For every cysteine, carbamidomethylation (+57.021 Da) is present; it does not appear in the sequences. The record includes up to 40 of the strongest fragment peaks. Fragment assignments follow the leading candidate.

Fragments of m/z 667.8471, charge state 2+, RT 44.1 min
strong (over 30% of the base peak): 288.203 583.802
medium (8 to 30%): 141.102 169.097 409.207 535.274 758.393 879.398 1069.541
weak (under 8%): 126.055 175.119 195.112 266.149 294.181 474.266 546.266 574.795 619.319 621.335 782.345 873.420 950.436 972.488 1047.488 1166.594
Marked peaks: 141.102 (a2), 169.097 (b2), 175.119 (y1), 195.112 (int PP), 266.149 (b3), 288.203 (y2), 294.181 (int PPV), 409.207 (int PPVD), 474.266 (y4), 535.274 (y9++), 546.266 (int PPVDH), 574.795 (y10-H2O++), 583.802 (y10++), 619.319 (y11++), 621.335 (y5), 758.393 (y6), 873.420 (y7), 972.488 (y8), 1047.488 (b10), 1069.541 (y9), 1166.594 (y10)
Best hit: PAPPVDHFADLR, probability 0.99
PTMs: none | Precursor mass error: +1.3 ppm | Matched intensity: 89% | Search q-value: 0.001 | Source protein: Glutamine synthetase (glnA, D6AXW4) | Organism: Streptomyces albidoflavus | Neutral mass: 1333.680 Da | Order not fixed by the main ion series: A9-D10

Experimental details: Proteolysis was carried out with trypsin. Instrument: Orbitrap Exploris 480; fragmentation: HCD.